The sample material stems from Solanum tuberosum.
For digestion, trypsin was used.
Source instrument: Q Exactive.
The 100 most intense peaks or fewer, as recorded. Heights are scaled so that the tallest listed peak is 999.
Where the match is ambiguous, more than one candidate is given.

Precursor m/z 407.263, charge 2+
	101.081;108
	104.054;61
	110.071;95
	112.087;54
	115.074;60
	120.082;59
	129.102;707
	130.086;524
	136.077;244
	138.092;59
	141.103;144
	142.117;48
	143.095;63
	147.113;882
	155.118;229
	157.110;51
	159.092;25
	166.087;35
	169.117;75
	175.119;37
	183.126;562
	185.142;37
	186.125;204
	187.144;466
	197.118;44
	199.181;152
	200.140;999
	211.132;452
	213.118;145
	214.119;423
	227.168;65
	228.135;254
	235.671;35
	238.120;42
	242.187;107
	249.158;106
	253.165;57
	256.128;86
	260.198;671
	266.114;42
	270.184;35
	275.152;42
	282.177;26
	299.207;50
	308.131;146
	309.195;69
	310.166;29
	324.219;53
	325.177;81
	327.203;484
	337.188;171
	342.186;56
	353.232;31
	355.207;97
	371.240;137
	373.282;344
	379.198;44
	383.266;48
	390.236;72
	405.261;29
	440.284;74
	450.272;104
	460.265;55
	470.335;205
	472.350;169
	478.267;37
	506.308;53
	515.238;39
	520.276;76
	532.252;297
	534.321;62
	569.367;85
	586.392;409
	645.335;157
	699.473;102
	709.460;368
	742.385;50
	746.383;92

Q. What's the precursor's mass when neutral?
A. 812.511 Da, the result of (m/z minus 1.00728) times 2.

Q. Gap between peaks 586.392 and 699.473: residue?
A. For a gap of 113.081, the match is leucine or isoleucine (L/I), with residue mass 113.084.

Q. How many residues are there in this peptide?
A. Length: 7 residues.

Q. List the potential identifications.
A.
1) NLNVLLK, very high, 99%

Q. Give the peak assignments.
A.
m/z 129.102: y1-H2O+
m/z 130.086: y1-NH3+
m/z 147.113: y1+
m/z 200.140: a2+
m/z 228.135: b2+
m/z 242.187: y2-H2O+
m/z 260.198: y2+
m/z 327.203: internal LNV
m/z 373.282: y3+
m/z 472.350: y4+
m/z 569.367: y5-NH3+
m/z 586.392: y5+
m/z 699.473: y6+

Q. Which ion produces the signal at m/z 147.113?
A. It is y1+ at m/z 147.113: the last residue (K), charge 1+.

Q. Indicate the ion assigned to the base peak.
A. m/z: 200.140 | Ion: a2+ | Description: the first 2 residues (NL), charge 1+, minus CO

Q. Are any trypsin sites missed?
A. It has none.

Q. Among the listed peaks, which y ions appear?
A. y1, y2, y3, y4, y5 and y6.